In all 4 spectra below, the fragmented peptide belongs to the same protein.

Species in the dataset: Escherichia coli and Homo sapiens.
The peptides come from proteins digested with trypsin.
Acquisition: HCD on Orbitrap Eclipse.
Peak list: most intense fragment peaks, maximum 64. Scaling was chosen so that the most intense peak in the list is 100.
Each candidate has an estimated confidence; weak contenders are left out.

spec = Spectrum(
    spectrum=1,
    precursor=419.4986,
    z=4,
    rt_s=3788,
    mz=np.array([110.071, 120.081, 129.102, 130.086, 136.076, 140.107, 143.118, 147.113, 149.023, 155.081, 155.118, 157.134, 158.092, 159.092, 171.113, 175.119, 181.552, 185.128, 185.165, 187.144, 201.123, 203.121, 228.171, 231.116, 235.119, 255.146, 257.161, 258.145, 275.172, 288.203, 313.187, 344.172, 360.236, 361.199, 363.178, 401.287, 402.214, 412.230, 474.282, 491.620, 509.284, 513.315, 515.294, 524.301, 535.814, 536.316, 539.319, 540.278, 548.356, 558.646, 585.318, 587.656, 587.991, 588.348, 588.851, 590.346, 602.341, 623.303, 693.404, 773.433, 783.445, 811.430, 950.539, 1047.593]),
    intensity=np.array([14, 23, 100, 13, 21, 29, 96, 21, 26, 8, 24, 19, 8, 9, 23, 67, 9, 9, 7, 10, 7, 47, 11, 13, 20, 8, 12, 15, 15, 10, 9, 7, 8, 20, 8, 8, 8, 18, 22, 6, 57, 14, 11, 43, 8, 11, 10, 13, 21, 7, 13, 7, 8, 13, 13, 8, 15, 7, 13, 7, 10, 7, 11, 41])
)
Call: GLVMVKPGSIK[Propionyl]PHQK, 0.90
Assigned peaks: 110.071 [immonium H], 129.102 [y1-H2O], 130.086 [y1-NH3], 143.118 [a2], 147.113 [y1], 171.113 [b2], 255.146 [y4^2], 257.161 [y2-H2O], 258.145 [y2-NH3], 275.172 [y2], 363.178 [internal-PHQ], 412.230 [y3], 509.284 [y4], 515.294 [y9-H2O^2], 524.301 [y9^2], 539.319 [internal-PGSIK[Propionyl]], 588.348 [y10^2], 588.851 [y10^2 M+1], 693.404 [y5], 950.539 [y8], 1047.593 [y9]

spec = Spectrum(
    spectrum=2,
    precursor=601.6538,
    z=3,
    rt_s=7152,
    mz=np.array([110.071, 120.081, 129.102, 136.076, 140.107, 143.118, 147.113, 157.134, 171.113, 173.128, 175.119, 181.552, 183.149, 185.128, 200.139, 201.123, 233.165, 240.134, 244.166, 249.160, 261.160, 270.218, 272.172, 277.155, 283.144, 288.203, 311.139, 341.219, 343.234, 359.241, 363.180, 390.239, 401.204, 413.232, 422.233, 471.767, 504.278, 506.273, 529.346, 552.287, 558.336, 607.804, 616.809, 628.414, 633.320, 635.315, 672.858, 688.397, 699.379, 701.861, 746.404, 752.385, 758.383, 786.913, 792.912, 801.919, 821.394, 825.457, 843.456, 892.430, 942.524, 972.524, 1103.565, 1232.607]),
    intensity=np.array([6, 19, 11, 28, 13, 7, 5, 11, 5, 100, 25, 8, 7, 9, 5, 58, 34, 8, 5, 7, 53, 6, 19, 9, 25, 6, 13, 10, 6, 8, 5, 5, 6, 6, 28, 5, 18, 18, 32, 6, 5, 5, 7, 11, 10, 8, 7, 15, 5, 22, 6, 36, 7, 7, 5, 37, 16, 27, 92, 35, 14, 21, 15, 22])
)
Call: TVVTGIEMFHK[Propionyl]SLER, 0.90
Assigned peaks: 110.071 [immonium H], 120.081 [immonium F], 143.118 [internal-GI-CO], 171.113 [internal-GI], 173.128 [a2], 175.119 [y1], 201.123 [b2], 401.204 [internal-TGIE], 413.232 [y6^2], 504.278 [y4], 552.287 [y8^2], 607.804 [y9-H2O^2], 616.809 [y9^2], 688.397 [y5], 701.861 [y11^2], 752.385 [y12^2], 792.912 [y13-H2O^2], 801.919 [y13^2], 825.457 [y6], 972.524 [y7], 1103.565 [y8], 1232.607 [y9]

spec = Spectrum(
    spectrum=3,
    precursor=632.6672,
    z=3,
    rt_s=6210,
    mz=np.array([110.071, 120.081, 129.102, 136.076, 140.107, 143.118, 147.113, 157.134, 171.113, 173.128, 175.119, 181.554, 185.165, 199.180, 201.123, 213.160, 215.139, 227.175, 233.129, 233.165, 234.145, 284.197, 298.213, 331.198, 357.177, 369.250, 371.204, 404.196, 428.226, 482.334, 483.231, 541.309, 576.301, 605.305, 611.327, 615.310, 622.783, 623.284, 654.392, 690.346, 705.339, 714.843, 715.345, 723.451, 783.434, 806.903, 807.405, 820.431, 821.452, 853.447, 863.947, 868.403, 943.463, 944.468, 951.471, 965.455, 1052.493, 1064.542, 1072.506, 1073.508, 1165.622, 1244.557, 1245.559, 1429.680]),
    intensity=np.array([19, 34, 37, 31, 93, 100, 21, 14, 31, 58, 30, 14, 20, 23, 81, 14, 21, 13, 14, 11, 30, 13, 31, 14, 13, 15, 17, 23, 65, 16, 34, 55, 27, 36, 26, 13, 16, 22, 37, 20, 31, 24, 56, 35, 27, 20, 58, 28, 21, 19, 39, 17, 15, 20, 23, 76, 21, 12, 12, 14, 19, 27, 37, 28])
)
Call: GILK[Propionyl]K[Propionyl]GDEC[Carbamidomethyl]ELLGHSK, 0.90
Assigned peaks: 110.071 [immonium H], 129.102 [y1-H2O], 143.118 [a2], 147.113 [y1], 171.113 [b2], 234.145 [y2], 284.197 [b3], 357.177 [internal-K[Propionyl]GD], 371.204 [y3], 428.226 [y4], 482.334 [internal-LK[Propionyl]K[Propionyl]], 541.309 [y5], 622.783 [y11^2], 623.284 [y11^2 M+1], 654.392 [y6], 714.843 [y12^2], 783.434 [y7], 806.903 [y13^2], 943.463 [y8], 1072.506 [y9], 1073.508 [y9 M+1], 1244.557 [y11], 1245.559 [y11 M+1]

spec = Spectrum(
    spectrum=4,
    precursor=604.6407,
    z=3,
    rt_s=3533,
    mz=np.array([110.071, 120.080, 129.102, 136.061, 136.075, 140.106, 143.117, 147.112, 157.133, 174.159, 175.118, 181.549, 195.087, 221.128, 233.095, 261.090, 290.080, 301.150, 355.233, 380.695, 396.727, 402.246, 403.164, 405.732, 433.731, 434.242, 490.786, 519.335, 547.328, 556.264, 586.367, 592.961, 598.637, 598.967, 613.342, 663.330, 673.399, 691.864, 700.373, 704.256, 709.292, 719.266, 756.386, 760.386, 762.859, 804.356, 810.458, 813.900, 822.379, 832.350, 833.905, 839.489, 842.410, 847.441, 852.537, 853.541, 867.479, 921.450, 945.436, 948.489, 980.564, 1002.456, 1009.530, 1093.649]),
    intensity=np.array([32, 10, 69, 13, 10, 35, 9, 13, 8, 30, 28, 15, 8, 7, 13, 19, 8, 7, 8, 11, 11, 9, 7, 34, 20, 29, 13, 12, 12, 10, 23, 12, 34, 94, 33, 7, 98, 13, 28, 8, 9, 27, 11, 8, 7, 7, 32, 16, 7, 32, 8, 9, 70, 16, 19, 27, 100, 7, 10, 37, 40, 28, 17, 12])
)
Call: KGDEC[Carbamidomethyl]ELLGHSK[Propionyl]NIR, 0.90
Assigned peaks: 110.071 [immonium H], 175.118 [y1], 195.087 [internal-GH], 290.080 [internal-EC[Carbamidomethyl]], 301.150 [b3], 396.727 [y6-H2O^2], 402.246 [y3], 403.164 [internal-C[Carbamidomethyl]EL], 405.732 [y6^2], 434.242 [y7^2], 490.786 [y8^2], 547.328 [y9^2], 586.367 [y4], 598.637 [precursor-H2O^3], 598.967 [precursor-NH3^3], 673.399 [y5], 691.864 [y11^2], 719.266 [b6], 756.386 [y12^2], 762.859 [b13^2], 804.356 [a7], 810.458 [y6], 813.900 [y13^2], 832.350 [b7], 842.410 [y14^2], 867.479 [y7], 945.436 [b8], 980.564 [y8], 1002.456 [b9], 1093.649 [y9]

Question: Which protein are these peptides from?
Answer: Elongation factor Tu, mitochondrial (TUFM, P49411, Homo sapiens).

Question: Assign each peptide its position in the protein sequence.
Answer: GILKKGDECELLGHSK (285-300), KGDECELLGHSKNIR (289-303), TVVTGIEMFHKSLER (304-318), GLVMVKPGSIKPHQK (340-354).

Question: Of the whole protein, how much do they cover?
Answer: covered=49; length=455 residues; coverage=11%